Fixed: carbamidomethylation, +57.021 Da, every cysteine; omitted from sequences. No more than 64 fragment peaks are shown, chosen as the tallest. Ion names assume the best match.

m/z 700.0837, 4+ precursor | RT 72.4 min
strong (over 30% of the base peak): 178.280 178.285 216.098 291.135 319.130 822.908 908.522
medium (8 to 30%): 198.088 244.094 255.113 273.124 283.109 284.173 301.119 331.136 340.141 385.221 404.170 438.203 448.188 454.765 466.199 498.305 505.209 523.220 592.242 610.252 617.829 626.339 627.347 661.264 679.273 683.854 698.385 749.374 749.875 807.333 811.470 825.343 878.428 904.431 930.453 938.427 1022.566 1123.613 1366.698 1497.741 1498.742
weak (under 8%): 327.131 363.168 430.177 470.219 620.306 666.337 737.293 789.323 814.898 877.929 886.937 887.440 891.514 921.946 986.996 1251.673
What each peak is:
- 284.17: y2 +HK
- 385.22: y3 +T
- 498.31: y4 +L
- 627.35: y5 +E
- 698.39: y6 +A
- 811.47: y7 +L
- 908.52: y8 +P
- 454.77: y8²⁺
- 1022.57: y9 +N
- 363.17: SQF internal
Top candidate: EFFESSQLSQFMDQANPLAELTHK (90%)
PTMs: none; Formula: C124H185N31O41S; Error: -0.3 ppm; Intensity explained: 23%; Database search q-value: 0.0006; Measured neutral mass: 2796.306 Da

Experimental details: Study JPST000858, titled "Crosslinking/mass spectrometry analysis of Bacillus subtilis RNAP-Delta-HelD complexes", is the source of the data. Sample conditions: organism: Bacillus subtilis; material: purified RNA polymerase complex; genotype: RNAP from helD and rpoE (delta) deletion strain; treatment: delta and HelD added; extract: SEC-enriched crosslinked peptides; fraction: SEC fraction 6. The proteins underwent trypsin digestion. Data were collected on Orbitrap Fusion Lumos.